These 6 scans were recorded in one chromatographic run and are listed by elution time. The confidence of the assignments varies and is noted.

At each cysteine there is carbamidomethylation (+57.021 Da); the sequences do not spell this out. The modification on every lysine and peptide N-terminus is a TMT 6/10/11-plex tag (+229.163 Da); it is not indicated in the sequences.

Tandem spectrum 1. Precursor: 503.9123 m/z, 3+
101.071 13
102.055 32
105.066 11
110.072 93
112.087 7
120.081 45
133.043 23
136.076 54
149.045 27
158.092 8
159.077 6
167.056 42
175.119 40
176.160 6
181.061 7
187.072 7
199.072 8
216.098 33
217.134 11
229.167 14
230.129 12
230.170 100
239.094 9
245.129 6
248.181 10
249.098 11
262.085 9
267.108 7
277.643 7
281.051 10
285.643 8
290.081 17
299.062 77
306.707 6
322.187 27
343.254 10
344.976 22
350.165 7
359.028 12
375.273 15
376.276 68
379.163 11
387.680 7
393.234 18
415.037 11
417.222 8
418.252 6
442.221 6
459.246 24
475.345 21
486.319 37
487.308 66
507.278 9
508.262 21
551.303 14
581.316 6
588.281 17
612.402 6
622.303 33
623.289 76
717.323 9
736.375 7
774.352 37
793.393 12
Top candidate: YN[Deamidated]DLGEEHFR
How sure: 98%
Peak assignments: 102.055 imm E | 110.072 imm H | 112.087 imm R-NH3 | 120.081 imm F | 136.076 imm Y | 158.092 y_1-NH3 | 175.119 y_1 | 230.129 y_3 2+ | 230.170 whole tag | 285.643 y_4-H2O 2+ | 322.187 y_2 | 350.165 y_5-H2O 2+ | 379.163 y_6-NH3 2+ | 387.680 y_6 2+ | 393.234 b_1 | 442.221 y_3-NH3 | 459.246 y_3 | 508.262 b_2 | 588.281 y_4 | 623.289 b_3 | 717.323 y_5 | 736.375 b_4 | 774.352 y_6 | 793.393 b_5

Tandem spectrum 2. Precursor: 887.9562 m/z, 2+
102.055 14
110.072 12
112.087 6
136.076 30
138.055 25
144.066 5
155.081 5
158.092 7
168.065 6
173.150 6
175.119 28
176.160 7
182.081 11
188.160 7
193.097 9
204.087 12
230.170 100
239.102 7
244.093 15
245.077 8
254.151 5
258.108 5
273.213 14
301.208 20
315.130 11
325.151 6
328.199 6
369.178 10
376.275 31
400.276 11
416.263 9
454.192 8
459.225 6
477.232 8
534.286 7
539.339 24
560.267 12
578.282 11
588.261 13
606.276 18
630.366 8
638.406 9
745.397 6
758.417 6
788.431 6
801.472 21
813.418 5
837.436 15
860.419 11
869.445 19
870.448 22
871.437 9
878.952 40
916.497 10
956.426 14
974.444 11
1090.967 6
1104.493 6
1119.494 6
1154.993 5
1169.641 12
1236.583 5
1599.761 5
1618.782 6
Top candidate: no reliable match

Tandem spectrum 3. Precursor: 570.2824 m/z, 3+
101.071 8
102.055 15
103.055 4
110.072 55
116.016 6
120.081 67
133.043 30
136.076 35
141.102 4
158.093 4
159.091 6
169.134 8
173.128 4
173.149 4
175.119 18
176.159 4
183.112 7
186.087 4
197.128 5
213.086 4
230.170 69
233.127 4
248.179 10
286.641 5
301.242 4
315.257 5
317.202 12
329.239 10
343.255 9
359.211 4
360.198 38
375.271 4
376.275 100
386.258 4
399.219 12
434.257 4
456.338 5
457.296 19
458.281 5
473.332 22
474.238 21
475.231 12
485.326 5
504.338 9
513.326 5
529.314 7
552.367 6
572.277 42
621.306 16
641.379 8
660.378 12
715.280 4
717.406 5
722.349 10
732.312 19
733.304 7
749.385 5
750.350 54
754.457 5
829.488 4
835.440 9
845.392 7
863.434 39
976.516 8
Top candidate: EDFELLCPDGQR as its M+1 isotope
How sure: 99%
Peak assignments: 101.071 imm Q | 102.055 imm E | 120.081 imm F | 133.043 imm C(cam) | 158.093 y_1-NH3 | 175.119 y_1 | 230.170 whole tag | 286.641 y_5 2+ | 359.211 b_1 | 360.198 y_3 | 474.238 b_2 | 572.277 y_5 | 621.306 b_3 | 715.280 y_6-NH3 | 722.349 a_4 | 732.312 y_6 | 750.350 b_4 | 835.440 a_5 | 845.392 y_7 | 863.434 b_5 | 976.516 b_6

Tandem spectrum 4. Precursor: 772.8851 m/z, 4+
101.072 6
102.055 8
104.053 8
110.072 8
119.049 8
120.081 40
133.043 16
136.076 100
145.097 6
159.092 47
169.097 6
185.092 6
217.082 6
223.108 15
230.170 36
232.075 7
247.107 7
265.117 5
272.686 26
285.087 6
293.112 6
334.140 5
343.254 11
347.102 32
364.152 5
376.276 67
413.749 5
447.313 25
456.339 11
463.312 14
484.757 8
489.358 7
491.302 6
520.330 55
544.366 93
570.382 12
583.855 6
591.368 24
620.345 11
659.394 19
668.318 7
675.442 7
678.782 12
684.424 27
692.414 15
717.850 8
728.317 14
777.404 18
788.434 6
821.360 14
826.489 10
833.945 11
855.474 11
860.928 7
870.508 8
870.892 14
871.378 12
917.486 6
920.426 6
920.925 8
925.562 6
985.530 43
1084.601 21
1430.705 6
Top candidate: LLNNWDVCADM[Oxidation]VGTFTDTEDPAK as its M+2 isotope
How sure: 90%
Peak assignments: 102.055 imm E | 104.053 imm M | 120.081 imm F | 133.043 imm C(cam) | 159.092 imm W | 169.097 internal PA | 217.082 internal TD | 230.170 whole tag | 232.075 internal CA | 272.686 y_3 2+ | 343.254 b_1 | 347.102 internal CAD | 364.152 internal FTD | 376.276 y_1 | 447.313 y_2 | 456.339 b_2 | 544.366 y_3 | 570.382 b_3 | 659.394 y_4 | 684.424 b_4 | 788.434 y_5 | 870.508 b_5 | 985.530 b_6 | 1084.601 b_7 | 1430.705 b_10

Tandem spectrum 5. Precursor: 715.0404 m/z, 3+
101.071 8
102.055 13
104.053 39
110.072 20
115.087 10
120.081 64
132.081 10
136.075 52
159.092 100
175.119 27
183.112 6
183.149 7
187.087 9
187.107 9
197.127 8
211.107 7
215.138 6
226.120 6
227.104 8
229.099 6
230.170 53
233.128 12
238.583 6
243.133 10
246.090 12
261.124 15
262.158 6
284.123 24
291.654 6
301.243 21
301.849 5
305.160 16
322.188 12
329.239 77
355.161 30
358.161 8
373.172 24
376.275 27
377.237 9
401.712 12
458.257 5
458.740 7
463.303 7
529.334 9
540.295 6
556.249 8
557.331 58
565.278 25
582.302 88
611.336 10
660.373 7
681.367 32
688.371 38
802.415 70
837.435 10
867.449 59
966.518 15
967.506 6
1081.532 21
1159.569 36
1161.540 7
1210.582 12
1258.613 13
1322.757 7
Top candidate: VPMM[Oxidation]NLEDVWVPYFR as its M+2 isotope
How sure: 50%
Next best: VPMMNLEDVW[Oxidation]VPYFR as its M+2 isotope (prob. 35%)
Positional isomers that this scan does not fully resolve.
Peak assignments (top candidate): 102.055 imm E | 104.053 imm M | 120.081 imm F | 136.075 imm Y | 159.092 imm W | 175.119 y_1 | 197.127 internal VP | 229.099 internal PM | 230.170 whole tag | 233.128 internal PY-CO | 243.133 y_3 2+ | 261.124 internal PY | 291.654 y_4 2+ | 301.243 a_1 | 305.160 y_2-NH3 | 322.188 y_2 | 329.239 b_1 | 358.161 internal LED | 529.334 a_3 | 557.331 b_3 | 565.278 y_4-NH3 | 582.302 y_4 | 681.367 y_5 | 867.449 y_6 | 966.518 y_7 | 1081.532 y_8 | 1210.582 y_9

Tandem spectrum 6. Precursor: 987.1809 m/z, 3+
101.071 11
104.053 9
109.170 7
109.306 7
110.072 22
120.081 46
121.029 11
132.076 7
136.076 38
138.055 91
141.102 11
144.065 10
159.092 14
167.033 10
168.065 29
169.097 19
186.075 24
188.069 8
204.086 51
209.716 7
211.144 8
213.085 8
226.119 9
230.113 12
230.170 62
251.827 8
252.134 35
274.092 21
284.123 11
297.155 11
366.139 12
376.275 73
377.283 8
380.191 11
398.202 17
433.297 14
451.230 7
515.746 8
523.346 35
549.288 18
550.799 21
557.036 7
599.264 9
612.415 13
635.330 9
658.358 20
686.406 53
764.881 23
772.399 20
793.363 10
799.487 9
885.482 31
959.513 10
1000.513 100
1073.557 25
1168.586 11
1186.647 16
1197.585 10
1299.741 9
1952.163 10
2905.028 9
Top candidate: DALENIDPATQMMILNCIYFK as its M+1 isotope
How sure: 99%
Peak assignments: 101.071 imm Q | 104.053 imm M | 120.081 imm F | 136.076 imm Y | 141.102 internal PA-CO | 169.097 internal PA | 213.085 internal DP | 230.113 internal TQ | 230.170 whole tag | 284.123 internal DPA | 376.275 y_1 | 398.202 internal PATQ | 523.346 y_2 | 658.358 b_4 | 686.406 y_3 | 772.399 b_5 | 799.487 y_4 | 885.482 b_6 | 959.513 y_5 | 1000.513 b_7 | 1073.557 y_6 | 1168.586 b_9 | 1186.647 y_7 | 1299.741 y_8

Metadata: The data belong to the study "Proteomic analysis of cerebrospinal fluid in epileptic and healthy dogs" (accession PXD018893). The sample was sourced from Canis lupus familiaris. The protein sample was treated with trypsin for digestion. The data come from Q Exactive Plus.